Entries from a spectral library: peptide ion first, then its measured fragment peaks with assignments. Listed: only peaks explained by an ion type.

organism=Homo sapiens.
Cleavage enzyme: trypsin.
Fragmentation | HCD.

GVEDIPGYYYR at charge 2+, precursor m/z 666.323
102.0554 / 7.5 [E immonium]
129.1024 / 45.2 [a2]
136.0758 / 24.7 [Y immonium]
155.0815 / 7.3 [int PG]
157.0972 / 25.6 [b2]
158.0903 / 2.7 [y1-NH3]
175.1191 / 18.0 [y1]
201.1238 / 7.5 [int VE-CO]
217.0814 / 3.2 [int ED-CO]
227.0666 / 9.3 [int ED-H2O]
229.1173 / 3.1 [int VE]
245.0767 / 16.0 [int ED]
286.1396 / 8.4 [b3]
318.1453 / 12.3 [int PGY]
321.1549 / 4.3 [y2-NH3]
327.1358 / 3.0 [int YY]
344.1462 / 2.5 [int VED]
401.1669 / 13.4 [b4]
409.6956 / 4.6 [y6²⁺]
481.2083 / 4.7 [int PGYY]
484.2219 / 2.4 [y3-NH3]
501.2457 / 3.4 [y3]
664.3088 / 2.9 [y4]
721.3286 / 9.5 [y5]
801.3591 / 8.0 [y6-NH3]
818.3829 / 100.0 [y6]
931.4682 / 9.8 [y7]
1046.4891 / 6.6 [y8]
1175.5347 / 3.8 [y9]
Confidence: 85%

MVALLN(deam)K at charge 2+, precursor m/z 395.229
129.1021 / 3.9 [y1-H2O]
130.0859 / 1.7 [y1-NH3]
143.1176 / 1.4 [int VA-CO]
147.1124 / 4.8 [y1]
157.1331 / 1.7 [int AL-CO]
171.1122 / 1.2 [int VA]
185.1284 / 4.1 [int AL]
203.1208 / 79.1 [a2]
229.1179 / 1.1 [int LN(deam)]
231.1155 / 24.4 [b2]
244.1288 / 1.6 [y2-H2O]
262.1382 / 12.0 [y2]
284.1963 / 1.7 [int VAL]
298.2123 / 1.3 [int ALL]
302.1518 / 4.0 [b3]
329.7103 / 1.3 [y6²⁺]
375.2226 / 11.0 [y3]
386.7173 / 1.7 [precursor-NH3²⁺]
397.2802 / 1.1 [int VALL]
413.2383 / 3.3 [int ALLN(deam)]
415.2368 / 1.2 [b4]
488.3077 / 9.7 [y4]
559.3436 / 100.0 [y5]
658.4117 / 36.2 [y6]
Confidence: 99%

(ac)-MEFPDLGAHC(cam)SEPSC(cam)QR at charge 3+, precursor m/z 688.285
102.0553 / 36.0 [E immonium]
104.0532 / 20.7 [M immonium]
110.0715 / 8.4 [H immonium]
120.0809 / 34.4 [F immonium]
146.0633 / 35.5 [a1]
174.0583 / 57.8 [b1]
175.1187 / 5.0 [y1]
185.0921 / 3.8 [int PS]
199.1079 / 4.5 [int EP-CO]
213.0868 / 17.2 [int PD]
227.1024 / 8.7 [int EP]
249.1232 / 16.6 [int EF-CO]
259.1082 / 2.9 [int EF-H2O]
277.1190 / 3.4 [int EF]
303.1006 / 55.4 [b2]
324.1497 / 6.7 [y5²⁺]
326.1698 / 4.3 [int PDL]
374.1695 / 4.7 [int EFP]
383.1895 / 3.1 [int PDLG]
450.1656 / 3.3 [b3]
454.2286 / 4.6 [int PDLGA]
538.5653 / 14.2 [y14³⁺]
550.2402 / 2.9 [y4]
580.7310 / 10.7 [y9²⁺]
591.2861 / 10.5 [int PDLGAH]
630.2676 / 2.7 [y5-NH3]
644.7593 / 11.7 [y11²⁺]
647.2920 / 39.5 [y5]
701.3030 / 25.6 [y12²⁺]
758.8159 / 13.9 [y13²⁺]
798.3394 / 5.3 [y14-H2O²⁺]
807.3419 / 100.0 [y14²⁺]
863.3652 / 14.0 [y7]
880.8772 / 19.8 [y15²⁺]
936.3885 / 6.1 [y16-H2O²⁺]
945.3946 / 6.9 [y16²⁺]
945.8964 / 9.1 [y16²⁺ isotope]
1023.3959 / 20.8 [y8]
1160.4567 / 13.3 [y9]
1231.4874 / 3.0 [y10]
Confidence: 99%